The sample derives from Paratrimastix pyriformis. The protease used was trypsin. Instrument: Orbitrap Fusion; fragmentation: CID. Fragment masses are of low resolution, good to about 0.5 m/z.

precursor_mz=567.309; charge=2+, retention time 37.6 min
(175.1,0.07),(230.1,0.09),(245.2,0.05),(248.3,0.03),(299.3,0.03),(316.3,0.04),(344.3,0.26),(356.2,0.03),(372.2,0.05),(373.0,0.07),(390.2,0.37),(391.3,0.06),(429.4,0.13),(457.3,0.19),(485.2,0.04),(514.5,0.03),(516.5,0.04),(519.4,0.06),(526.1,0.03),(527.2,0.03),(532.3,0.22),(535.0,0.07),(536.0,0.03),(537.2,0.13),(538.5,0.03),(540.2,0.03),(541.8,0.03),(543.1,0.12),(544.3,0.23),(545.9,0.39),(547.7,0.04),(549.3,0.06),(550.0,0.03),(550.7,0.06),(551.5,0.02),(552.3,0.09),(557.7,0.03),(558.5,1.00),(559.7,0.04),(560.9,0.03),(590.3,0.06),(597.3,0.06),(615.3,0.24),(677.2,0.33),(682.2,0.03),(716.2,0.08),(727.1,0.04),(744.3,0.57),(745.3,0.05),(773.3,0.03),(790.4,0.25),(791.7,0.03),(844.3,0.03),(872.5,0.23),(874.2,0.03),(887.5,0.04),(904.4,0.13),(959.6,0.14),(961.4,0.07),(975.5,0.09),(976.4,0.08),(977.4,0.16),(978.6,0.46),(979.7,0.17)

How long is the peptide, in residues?
A total of 8 residues.

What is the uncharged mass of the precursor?
Multiplying (m/z − 1.00728) by 2 gives a neutral mass of 1132.603 Da.

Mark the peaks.
y1	175.1
y3	390.2
y5	590.3
y6	677.2
y7	790.4
b1	344.3
b2	457.3
b3	544.3
b4	615.3
b5	744.3
b6	872.5
b7	959.6
y2-NH3	245.2
y3-H2O	372.2
y7-NH3	773.3
b4-H2O	597.3
a1	316.3
a2	429.4
a3	516.5
prec-H2O 2+	558.5
y3 iso1	391.3
b5 iso1	745.3

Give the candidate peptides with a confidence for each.
(tmt)-NISAEQSR - 99%

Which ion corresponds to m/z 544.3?
Peak at m/z 544.3, assigned b3: the first 3 residues (NIS), charge 1+.

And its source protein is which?
Down syndrome critical region protein 3 (DSCR3) (PAPYR_66, A0ABQ8UVG4), residues 196 to 203.

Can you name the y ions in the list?
y1, y3, y5, y6 and y7.

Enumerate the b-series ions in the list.
b1, b2, b3, b4, b5, b6 and b7.